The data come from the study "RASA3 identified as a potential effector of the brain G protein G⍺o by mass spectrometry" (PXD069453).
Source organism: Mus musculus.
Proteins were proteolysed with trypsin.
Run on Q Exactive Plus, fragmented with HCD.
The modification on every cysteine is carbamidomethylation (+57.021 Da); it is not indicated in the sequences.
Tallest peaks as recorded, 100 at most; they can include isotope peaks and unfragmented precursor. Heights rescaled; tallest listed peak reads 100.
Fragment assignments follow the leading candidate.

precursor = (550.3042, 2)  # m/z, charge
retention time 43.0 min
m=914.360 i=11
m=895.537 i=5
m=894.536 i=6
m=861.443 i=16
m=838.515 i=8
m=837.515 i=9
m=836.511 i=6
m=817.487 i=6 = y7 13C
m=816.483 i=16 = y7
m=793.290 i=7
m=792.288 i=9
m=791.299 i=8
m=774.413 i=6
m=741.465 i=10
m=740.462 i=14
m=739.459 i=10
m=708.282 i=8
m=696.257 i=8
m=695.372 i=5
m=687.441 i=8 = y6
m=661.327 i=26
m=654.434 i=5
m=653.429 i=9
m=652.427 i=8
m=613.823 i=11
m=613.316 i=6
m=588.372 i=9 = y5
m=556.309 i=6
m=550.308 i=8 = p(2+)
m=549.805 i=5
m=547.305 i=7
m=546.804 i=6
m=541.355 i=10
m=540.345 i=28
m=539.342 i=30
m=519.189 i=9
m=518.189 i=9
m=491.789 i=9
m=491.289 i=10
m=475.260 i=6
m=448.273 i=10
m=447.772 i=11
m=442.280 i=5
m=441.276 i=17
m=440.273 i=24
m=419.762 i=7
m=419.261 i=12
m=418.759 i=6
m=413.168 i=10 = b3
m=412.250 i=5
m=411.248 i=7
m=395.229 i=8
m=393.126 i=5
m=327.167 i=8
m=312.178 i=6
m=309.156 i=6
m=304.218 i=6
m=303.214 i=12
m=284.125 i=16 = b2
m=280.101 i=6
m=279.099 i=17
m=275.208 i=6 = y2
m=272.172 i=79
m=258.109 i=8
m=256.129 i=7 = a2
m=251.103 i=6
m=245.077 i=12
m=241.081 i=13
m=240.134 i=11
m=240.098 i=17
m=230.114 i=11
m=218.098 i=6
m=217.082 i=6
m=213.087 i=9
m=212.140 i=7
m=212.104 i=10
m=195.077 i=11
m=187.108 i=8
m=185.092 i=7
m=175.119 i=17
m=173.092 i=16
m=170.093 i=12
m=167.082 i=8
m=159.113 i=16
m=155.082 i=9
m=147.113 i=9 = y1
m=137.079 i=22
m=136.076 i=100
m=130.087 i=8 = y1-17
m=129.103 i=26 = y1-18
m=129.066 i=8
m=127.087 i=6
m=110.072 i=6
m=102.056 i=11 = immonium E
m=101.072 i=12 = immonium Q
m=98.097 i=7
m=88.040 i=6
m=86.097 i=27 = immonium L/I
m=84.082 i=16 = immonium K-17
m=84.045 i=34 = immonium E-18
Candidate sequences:
  [Delta:H(2)C(2)]-EQEVAELKK	0.35
  other	0.65
Precursor neutral mass: 1098.594 Da